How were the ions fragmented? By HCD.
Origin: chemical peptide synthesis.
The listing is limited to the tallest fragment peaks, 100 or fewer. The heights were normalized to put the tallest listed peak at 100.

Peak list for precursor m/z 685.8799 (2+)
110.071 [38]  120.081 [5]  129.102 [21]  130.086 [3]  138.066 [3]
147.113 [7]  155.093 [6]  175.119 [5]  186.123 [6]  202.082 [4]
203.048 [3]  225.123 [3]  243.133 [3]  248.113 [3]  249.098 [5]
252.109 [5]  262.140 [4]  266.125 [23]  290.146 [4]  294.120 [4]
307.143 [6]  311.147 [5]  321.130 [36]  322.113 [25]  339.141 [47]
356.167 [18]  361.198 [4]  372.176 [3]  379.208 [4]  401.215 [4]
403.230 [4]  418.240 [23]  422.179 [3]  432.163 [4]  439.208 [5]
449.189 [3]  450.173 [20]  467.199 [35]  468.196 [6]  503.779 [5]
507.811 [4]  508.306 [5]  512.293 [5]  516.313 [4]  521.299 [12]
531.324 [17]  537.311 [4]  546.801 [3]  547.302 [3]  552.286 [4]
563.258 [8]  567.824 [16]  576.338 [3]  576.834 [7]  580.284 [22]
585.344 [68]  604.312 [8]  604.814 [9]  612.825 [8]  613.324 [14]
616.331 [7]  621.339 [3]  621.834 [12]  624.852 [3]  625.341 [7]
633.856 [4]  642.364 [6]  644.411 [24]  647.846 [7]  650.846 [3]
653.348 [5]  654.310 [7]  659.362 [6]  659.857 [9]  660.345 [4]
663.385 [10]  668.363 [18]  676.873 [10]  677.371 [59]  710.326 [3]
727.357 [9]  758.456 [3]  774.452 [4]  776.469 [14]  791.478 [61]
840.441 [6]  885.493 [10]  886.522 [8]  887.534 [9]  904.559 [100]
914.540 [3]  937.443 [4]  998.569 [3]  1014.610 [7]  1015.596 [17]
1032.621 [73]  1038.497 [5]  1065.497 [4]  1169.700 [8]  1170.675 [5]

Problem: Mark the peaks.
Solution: 147.113 y1 +K; 262.140 y2 +D; 418.240 y3 +R; 531.324 y4 +I; 644.411 y5 +L; 791.478 y6 +F; 904.559 y7 +L; 1032.621 y8 +Q; 585.344 y9++ +H; 642.364 y10++ +N; 202.082 b2 +SN; 339.141 b3 +H; 467.199 b4 +Q; 580.284 b5 +L; 727.357 b6 +F; 840.441 b7 +L; 612.825 b10++ +IRD; 129.102 y1-H2O; 130.086 y1-NH3; 401.215 y3-NH3; 774.452 y6-NH3; 887.534 y7-NH3; 1014.610 y8-H2O; 1015.596 y8-NH3; 507.811 y8-H2O++; 508.306 y8-NH3++; 576.338 y9-H2O++; 576.834 y9-NH3++; 633.856 y10-NH3++; 321.130 b3-H2O; 322.113 b3-NH3; 449.189 b4-H2O; 450.173 b4-NH3; 563.258 b5-NH3; 710.326 b6-NH3; 546.801 b9-NH3++; 604.312 b10-NH3++; 311.147 a3; 439.208 a4; 552.286 a5; 676.873 parent-H2O++; 677.371 parent-NH3++; 252.109 internal NH; 266.125 internal HQ; 379.208 internal HQL; 110.071 imm. H; 120.081 imm. F; 547.302 b9-NH3++ isotope; 604.814 b10-NH3++ isotope

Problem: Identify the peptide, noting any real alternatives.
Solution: SNHQLFLIRDK
Reliability: firm, 99%

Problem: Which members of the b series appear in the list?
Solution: b2, b3, b4, b5, b6, b7 and b10.